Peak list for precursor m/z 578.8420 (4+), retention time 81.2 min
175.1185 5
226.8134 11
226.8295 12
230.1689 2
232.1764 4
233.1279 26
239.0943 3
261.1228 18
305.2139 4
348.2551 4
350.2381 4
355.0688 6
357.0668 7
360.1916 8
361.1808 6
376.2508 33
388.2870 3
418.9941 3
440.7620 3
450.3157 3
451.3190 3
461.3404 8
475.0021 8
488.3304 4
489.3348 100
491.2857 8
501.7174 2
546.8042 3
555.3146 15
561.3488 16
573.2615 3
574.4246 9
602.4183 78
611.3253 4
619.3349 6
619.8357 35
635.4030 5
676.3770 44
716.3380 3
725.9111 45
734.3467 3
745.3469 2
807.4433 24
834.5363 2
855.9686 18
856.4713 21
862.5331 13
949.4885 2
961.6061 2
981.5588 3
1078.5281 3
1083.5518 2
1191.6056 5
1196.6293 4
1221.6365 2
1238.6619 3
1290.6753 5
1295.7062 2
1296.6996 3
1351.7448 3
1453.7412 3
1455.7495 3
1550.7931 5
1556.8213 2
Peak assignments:
175.1185  y1 +R
361.1808  y3 +GE
440.7620  y5^2 +SK(tmtpro)
981.5588  y6 +T
491.2857  y6^2
555.3146  y7^2 +Q
1238.6619  y8 +E
619.8357  y8^2
1351.7448  y9 +I
676.3770  y9^2
725.9111  y10^2 +V
807.4433  y11^2 +Y
855.9686  y12^2 +P
376.2508  b1 +(tmtpro)-A
489.3348  b2 +L
602.4183  b3 +I
862.5331  b5 +PY
961.6061  b6 +V
546.8042  y7-NH3^2
1221.6365  y8-NH3
611.3253  y8-NH3^2
348.2551  a1
461.3404  a2
574.4246  a3
834.5363  a5
233.1279  int. PY-CO
261.1228  int. PY
360.1916  int. PYV
305.2139  tag ion
856.4713  y12^2 isotope
Rank 1: (tmtpro)-ALIPYVIEQTSK(tmtpro)GER, probability 99%
Formula: C92[13C]14H176N22[15N]4O30
Intensity explained: 78%
Cleavages seen: 12 of 14
Source protein: ATP-dependent Clp protease proteolytic subunit (clpP, Q6MH11)
Residues: 13-27
Species: Bdellovibrio bacteriovorus
Neutral mass: 2311.339 Da

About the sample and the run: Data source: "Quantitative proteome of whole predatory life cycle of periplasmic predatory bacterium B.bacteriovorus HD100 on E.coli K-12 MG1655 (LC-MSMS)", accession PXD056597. Organism: Bdellovibrio bacteriovorus HD100. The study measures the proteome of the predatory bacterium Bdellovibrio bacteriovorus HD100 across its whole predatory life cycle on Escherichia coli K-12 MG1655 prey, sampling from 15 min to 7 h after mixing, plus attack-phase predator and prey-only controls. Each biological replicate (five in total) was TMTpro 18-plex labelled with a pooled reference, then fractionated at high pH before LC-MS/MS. Enzymatic digestion was performed using trypsin. The peptides were measured on Orbitrap Fusion Lumos.